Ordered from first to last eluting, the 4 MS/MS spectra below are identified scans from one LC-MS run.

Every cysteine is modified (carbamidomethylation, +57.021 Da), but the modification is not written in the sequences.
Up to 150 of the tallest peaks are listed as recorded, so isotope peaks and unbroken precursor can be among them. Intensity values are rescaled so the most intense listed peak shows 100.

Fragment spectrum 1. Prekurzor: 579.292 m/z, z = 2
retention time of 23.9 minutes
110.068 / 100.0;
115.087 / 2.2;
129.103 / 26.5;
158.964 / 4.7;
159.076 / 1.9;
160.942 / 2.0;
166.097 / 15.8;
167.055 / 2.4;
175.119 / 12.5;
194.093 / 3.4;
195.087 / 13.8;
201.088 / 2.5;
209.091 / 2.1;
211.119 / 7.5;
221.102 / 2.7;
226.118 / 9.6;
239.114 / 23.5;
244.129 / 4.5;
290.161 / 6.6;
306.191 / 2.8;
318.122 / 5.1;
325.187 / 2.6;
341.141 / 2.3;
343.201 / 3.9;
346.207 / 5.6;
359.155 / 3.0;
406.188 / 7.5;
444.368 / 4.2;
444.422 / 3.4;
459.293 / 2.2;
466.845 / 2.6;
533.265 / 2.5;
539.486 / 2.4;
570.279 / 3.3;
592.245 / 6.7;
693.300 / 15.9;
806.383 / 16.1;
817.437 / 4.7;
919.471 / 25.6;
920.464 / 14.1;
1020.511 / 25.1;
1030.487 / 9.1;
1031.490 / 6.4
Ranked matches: {"HTLITGEACR": "99%"}
Intensity explained: 37%
Interpreted peaks: 919.471 [y8] | 1020.511 [y9] | 239.114 [b2] | 806.383 [y7] | 693.300 [y6] | 175.119 [y1] | 211.119 [a2] | 406.188 [y3] | 592.245 [y5] | 318.122 [y2-17] | 570.279 [prec-18^2] | 359.155 [TGEA internal] | 221.102 [b2-18]

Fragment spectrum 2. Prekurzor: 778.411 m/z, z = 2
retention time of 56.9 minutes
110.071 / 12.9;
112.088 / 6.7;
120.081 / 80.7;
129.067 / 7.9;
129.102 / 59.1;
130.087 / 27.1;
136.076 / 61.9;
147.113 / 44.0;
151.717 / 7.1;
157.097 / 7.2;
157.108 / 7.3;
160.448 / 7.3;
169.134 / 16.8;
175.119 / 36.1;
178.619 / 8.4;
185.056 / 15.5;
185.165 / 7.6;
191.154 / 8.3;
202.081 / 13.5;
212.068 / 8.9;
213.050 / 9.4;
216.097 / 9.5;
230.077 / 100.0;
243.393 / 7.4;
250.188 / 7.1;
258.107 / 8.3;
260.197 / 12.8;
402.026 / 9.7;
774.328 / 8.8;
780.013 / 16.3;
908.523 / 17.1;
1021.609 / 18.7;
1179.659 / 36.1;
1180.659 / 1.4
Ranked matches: {"DNFGTLIDRTYLK": "99%"}
Intensity explained: 70%
Interpreted peaks: 230.077 [b2] | 120.081 [imm(F)] | 136.076 [imm(Y)] | 129.102 [y1-18] | 147.113 [y1] | 1179.659 [y10] | 130.087 [y1-17] | 1021.609 [y8] | 908.523 [y7] | 202.081 [a2] | 260.197 [y2] | 213.050 [b2-17] | 212.068 [b2-18] | 112.088 [imm(R-17)] | 1180.659 [y10 M+1]

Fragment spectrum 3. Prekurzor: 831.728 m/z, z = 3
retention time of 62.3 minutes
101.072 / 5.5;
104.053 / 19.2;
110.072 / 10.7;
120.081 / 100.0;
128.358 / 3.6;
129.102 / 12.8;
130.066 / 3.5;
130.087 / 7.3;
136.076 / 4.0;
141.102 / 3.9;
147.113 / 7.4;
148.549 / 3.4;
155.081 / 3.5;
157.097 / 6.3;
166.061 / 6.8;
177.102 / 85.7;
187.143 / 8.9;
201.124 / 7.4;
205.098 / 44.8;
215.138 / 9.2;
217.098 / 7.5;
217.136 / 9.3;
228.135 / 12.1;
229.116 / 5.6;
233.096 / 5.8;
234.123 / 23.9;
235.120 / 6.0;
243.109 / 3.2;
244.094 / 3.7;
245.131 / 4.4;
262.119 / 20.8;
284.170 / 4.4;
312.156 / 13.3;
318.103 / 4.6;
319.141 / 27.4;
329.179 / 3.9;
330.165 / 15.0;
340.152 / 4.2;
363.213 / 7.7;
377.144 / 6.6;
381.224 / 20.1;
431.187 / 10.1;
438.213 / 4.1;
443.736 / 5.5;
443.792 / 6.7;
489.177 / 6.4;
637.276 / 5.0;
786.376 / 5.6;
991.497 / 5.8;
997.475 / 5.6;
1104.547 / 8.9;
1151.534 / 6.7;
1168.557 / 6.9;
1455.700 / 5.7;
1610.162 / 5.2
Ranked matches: {"GFNFDLTMINTAGNINNQM(+15.99)PHK": "90%"}
Intensity explained: 78%
Interpreted peaks: 120.081 [imm(F)] | 177.102 [a2] | 205.098 [b2] | 319.141 [b3] | 234.123 [FN-28 internal] | 262.119 [FN internal] | 381.224 [y3] | 104.053 [imm(M)] | 330.165 [DLT internal] | 312.156 [DLT-18 internal] | 129.102 [y1-18] | 228.135 [IN internal] | 110.072 [imm(H)] | 217.136 [MI-28 internal] | 215.138 [LT internal] | 187.143 [LT-28 internal] | 363.213 [y3-18] | 147.113 [y1] | 130.087 [y1-17] | 1168.557 [y10] | 1151.534 [y10-17] | 377.144 [NFD internal] | 235.120 [PH internal] | 233.096 [TM internal] | 997.475 [y8] | 101.072 [imm(Q)] | 284.170 [y2] | 245.131 [MI internal] | 243.109 [NQ internal]

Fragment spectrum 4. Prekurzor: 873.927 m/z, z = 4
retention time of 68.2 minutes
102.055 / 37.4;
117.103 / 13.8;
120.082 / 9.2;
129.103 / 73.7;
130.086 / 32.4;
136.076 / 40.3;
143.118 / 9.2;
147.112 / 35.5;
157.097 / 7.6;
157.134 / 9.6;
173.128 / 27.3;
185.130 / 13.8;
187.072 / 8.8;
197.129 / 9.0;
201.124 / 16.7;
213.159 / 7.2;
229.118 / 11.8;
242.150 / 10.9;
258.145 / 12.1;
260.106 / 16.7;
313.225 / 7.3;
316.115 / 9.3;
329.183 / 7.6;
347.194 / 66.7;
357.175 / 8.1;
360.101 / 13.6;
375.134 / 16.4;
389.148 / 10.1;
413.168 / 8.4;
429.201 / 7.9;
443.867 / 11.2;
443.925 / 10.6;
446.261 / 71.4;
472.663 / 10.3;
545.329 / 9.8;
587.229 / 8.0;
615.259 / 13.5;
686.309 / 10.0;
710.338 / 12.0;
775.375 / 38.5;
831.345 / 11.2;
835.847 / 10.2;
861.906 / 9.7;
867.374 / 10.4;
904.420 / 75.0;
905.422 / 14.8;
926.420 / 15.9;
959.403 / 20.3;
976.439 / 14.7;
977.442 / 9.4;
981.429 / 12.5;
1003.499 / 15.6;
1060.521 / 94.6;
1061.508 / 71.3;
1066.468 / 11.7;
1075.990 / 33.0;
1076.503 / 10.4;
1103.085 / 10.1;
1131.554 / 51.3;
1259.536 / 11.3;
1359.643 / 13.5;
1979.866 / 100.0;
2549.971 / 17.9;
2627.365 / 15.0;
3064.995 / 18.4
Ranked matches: {"VCEYAHAQKDYVTVEGELGVLAGVEDDVVAEK": "90%"}
Intensity explained: 71%
Interpreted peaks: 1979.866 [b17] | 1060.521 [y10] | 904.420 [y8] | 129.103 [y1-18] | 446.261 [y4] | 347.194 [y3] | 1131.554 [y11] | 136.076 [imm(Y)] | 775.375 [y7] | 102.055 [imm(E)] | 147.112 [y1] | 130.086 [y1-17] | 173.128 [VT-28 internal] | 959.403 [b8] | 201.124 [VT internal] | 260.106 [b2] | 1003.499 [y9] | 905.422 [y8 M+1] | 185.130 [LA internal] | 360.101 [EDD internal] | 1359.643 [b25^2] | 981.429 [b17-18^2] | 258.145 [y2-18] | 229.118 [VE internal] | 831.345 [b7] | 242.150 [LAG internal] | 389.148 [b3] | 545.329 [y5] | 157.134 [LA-28 internal] | 316.115 [EGE internal] | 187.072 [EG internal] | 357.175 [GELG internal] | 429.201 [EGEL internal] | 329.183 [y3-18] | 157.097 [GV internal] | 213.159 [VL internal]

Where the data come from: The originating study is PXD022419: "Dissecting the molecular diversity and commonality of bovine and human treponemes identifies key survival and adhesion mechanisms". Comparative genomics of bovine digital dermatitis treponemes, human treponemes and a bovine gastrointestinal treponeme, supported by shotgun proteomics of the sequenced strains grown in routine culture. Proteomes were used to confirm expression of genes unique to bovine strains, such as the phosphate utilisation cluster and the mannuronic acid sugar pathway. Recorded for this sample: material: cell pellet. Protease for the digest: trypsin. Source instrument: Q Exactive.